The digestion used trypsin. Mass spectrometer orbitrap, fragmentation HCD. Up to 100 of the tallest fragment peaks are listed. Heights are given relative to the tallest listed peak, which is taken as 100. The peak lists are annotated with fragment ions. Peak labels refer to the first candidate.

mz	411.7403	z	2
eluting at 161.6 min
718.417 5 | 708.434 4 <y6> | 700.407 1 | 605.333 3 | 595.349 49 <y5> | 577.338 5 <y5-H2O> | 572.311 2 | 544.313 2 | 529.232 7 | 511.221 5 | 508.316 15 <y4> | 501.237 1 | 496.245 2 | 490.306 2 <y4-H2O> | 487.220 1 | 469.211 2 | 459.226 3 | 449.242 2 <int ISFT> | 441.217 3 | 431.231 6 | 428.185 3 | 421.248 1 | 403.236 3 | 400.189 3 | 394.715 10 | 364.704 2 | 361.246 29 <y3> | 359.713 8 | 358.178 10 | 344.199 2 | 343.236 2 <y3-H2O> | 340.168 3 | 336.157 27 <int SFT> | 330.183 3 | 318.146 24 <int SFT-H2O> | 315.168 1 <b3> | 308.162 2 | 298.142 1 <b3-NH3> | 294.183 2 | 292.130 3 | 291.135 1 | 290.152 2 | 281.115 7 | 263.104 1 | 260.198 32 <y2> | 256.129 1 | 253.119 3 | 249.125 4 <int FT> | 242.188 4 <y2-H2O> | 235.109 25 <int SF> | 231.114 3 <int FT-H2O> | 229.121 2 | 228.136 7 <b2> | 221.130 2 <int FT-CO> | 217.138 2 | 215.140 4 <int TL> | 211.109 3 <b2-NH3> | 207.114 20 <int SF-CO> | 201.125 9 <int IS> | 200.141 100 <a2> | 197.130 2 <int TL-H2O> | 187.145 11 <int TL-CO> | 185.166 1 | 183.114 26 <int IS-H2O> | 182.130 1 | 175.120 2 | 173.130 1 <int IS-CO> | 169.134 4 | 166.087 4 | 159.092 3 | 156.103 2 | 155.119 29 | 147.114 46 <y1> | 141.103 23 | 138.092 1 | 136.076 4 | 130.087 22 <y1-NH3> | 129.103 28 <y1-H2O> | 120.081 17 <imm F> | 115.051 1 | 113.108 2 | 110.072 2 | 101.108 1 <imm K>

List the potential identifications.
NISFTLK
Match confidence: secure, 99%
Next best: -

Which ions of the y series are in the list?
y1, y2, y3, y4, y5 and y6.

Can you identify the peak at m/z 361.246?
mz=361.246; ion=y3; description=the last 3 residues (TLK), charge 1+

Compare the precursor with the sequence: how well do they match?
Referenced to the computed m/z of 411.7396, the error is +1.6 ppm.

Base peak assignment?
At m/z 200.141 the ion is a2, which denotes the first 2 residues (NI), charge 1+, minus CO.